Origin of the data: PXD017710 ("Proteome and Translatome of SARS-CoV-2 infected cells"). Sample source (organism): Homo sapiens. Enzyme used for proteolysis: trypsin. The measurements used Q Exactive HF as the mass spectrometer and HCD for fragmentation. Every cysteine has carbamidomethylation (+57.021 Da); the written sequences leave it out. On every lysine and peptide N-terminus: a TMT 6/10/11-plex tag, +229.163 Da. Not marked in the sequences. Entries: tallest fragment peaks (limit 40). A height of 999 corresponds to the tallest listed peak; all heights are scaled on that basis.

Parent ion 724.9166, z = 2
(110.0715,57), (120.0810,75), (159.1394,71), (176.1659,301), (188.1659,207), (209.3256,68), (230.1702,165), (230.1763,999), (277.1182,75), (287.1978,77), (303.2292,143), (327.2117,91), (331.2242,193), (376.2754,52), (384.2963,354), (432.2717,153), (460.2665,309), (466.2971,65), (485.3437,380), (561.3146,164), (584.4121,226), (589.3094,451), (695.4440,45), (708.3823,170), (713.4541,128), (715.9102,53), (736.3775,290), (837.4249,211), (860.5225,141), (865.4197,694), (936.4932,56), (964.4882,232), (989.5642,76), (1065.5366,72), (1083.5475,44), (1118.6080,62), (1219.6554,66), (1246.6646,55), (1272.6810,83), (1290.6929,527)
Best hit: TEELELEK
Confidence in the match: 0.45
Not ruled out: TEELEIEK [0.45]
Peaks accounted for, taking the likeliest candidate:
(110.0715,57) (?), (120.0810,75) (?), (159.1394,71) (?), (176.1659,301) (?), (188.1659,207) (?), (209.3256,68) (?), (230.1702,165) (tag ion), (230.1763,999) (?), (277.1182,75) (?), (287.1978,77) (?), (303.2292,143) (?), (327.2117,91) (?), (331.2242,193) (b1), (376.2754,52) (y1), (384.2963,354) (?), (432.2717,153) (a2), (460.2665,309) (b2), (466.2971,65) (?), (485.3437,380) (?), (561.3146,164) (a3), (584.4121,226) (?), (589.3094,451) (b3), (695.4440,45) (?), (708.3823,170) (?), (713.4541,128) (?), (715.9102,53) (prec-H2O++), (736.3775,290) (?), (837.4249,211) (?), (860.5225,141) (y5), (865.4197,694) (?), (936.4932,56) (?), (964.4882,232) (?), (989.5642,76) (y6), (1065.5366,72) (?), (1083.5475,44) (?), (1118.6080,62) (y7), (1219.6554,66) (?), (1246.6646,55) (?), (1272.6810,83) (?), (1290.6929,527) (?)